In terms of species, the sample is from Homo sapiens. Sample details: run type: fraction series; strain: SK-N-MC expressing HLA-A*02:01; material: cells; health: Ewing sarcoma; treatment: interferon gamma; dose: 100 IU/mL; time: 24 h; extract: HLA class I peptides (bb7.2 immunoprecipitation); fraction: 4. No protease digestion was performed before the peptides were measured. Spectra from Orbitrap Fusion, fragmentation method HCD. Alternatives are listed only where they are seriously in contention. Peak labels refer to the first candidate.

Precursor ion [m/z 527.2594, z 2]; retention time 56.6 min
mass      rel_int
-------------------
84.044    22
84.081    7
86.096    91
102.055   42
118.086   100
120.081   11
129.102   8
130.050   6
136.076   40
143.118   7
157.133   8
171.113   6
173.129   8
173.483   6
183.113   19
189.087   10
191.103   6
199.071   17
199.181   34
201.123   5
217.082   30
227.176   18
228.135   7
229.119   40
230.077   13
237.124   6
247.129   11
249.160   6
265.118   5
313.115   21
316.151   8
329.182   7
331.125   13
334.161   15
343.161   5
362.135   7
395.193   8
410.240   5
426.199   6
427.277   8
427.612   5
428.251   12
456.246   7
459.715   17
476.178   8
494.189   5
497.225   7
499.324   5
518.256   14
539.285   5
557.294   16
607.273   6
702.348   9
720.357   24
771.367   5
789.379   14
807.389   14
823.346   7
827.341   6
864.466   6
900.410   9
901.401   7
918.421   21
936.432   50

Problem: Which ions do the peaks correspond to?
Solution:
- y1 +V, 118.086
- y2 +E, 247.129
- y3 +S, 334.161
- y4 +Y, 497.225
- y7 +NDT, 827.341
- b2 +II, 227.176
- b4 +ND, 456.246
- b5 +T, 557.294
- b6 +Y, 720.357
- b7 +S, 807.389
- b8 +E, 936.432
- y2-H2O, 229.119
- y3-H2O, 316.151
- b5-H2O, 539.285
- b6-H2O, 702.348
- b7-H2O, 789.379
- b8-H2O, 918.421
- a2, 199.181
- a4, 428.251
- prec-H2O^2+, 518.256
- int(DT-CO), 189.087
- int(DT-H2O), 199.071
- int(DT), 217.082
- int(IN), 228.135
- int(ND), 230.077
- int(TY-CO), 237.124
- int(TY), 265.118
- int(NDT-H2O), 313.115
- int(NDT), 331.125
- int(IND), 343.161
- int(NDTY), 494.189
- Imm-E-H2O, 84.044
- Imm-L/I, 86.096
- Imm-E, 102.055
- Imm-Y, 136.076

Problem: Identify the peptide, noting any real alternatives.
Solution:
  IINDTYSEV [99%]

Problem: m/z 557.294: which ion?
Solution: At m/z 557.294 the ion is b5, which denotes the first 5 residues (IINDT), charge 1+.

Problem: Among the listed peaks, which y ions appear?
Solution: y1, y2, y3, y4 and y7.

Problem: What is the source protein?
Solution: Polycystin-2 (PKD2, Q13563), residues 679 to 687; it is shared, with other genes numbering 2.